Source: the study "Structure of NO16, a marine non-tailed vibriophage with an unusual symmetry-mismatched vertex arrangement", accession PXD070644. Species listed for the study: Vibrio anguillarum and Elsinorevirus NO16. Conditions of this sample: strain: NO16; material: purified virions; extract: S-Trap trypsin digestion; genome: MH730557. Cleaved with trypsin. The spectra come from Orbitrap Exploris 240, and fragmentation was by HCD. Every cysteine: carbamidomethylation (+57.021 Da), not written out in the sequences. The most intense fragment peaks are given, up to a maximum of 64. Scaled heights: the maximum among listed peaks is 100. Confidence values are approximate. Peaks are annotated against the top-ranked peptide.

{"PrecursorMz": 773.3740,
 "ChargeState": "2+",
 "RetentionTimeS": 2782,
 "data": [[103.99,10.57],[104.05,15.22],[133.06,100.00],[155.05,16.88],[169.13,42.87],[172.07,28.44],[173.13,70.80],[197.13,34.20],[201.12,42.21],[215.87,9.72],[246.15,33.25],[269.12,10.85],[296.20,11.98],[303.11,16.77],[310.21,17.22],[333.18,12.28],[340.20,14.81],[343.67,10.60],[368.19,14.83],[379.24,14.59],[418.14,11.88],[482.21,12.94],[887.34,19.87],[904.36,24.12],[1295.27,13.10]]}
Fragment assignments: 104.05 is immonium M; 133.06 is y1; 155.05 is b2-NH3; 169.13 is int. PV-CO; 172.07 is b2; 173.13 is int. IS-CO; 197.13 is int. PV; 201.12 is int. IS; 246.15 is y2; 269.12 is int. GNP; 303.11 is b3; 310.21 is int. PVI; 333.18 is y3; 368.19 is int. GNPV; 418.14 is b4; 887.34 is b9-NH3; 904.36 is b9
Proposed sequence: GNMDALMGNPVISIN 0.50; GNMDAIMGNPVISIN 0.50
The sequence fits with Ile and with Leu.
Precursor neutral mass: 1544.733 Da